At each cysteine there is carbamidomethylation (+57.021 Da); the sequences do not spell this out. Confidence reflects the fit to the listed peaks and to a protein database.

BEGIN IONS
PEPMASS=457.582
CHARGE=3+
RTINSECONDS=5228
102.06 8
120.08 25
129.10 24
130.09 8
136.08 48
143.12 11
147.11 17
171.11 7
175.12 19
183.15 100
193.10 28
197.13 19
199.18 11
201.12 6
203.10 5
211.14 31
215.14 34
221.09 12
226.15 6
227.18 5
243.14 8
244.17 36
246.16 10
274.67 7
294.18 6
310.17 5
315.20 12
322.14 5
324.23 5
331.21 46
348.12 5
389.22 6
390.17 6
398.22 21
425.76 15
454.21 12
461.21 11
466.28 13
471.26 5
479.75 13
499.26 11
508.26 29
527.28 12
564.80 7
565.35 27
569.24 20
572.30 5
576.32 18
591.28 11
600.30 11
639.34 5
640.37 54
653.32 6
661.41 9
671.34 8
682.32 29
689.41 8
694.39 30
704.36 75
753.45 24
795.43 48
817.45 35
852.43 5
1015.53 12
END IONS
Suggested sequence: ELLGYTEVYKR
Confidence: 0.99
Alternatives: n/a
Modified residues: none
Elemental formula: C63H99N15O19
Theoretical neutral mass: 1369.7242 Da
Share of listed intensity explained: 29%
Species: Saccharomyces cerevisiae
Observed mass: 1369.724 Da
Marked peaks: 175.12 is y1 | 466.28 is y3 | 565.35 is y4 | 694.39 is y5 | 795.43 is y6 | 398.22 is y6(2+) | 479.75 is y7(2+) | 1015.53 is y8 | 508.26 is y8(2+) | 564.80 is y9(2+) | 243.14 is b2 | 389.22 is y6-H2O(2+) | 499.26 is y8-H2O(2+) | 102.06 is a1 | 215.14 is a2 | 322.14 is internal-GYT | 136.08 is immonium Y

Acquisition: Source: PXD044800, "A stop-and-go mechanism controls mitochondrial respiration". Species of origin: Saccharomyces cerevisiae. The study asks how assembly of respiratory complex IV and ATP synthase (complex V) is coordinated in yeast mitochondria, identifying the protein Mra1 as a brake on complex IV assembly. Mitochondria from wild-type and knockout yeast were analysed by complexome profiling (blue-native gel slices) and by differential label-free proteomics of triplicate mitochondrial preparations. The sample: material: mitochondria. Proteolysis: trypsin. Spectrometer: Orbitrap Exploris 480.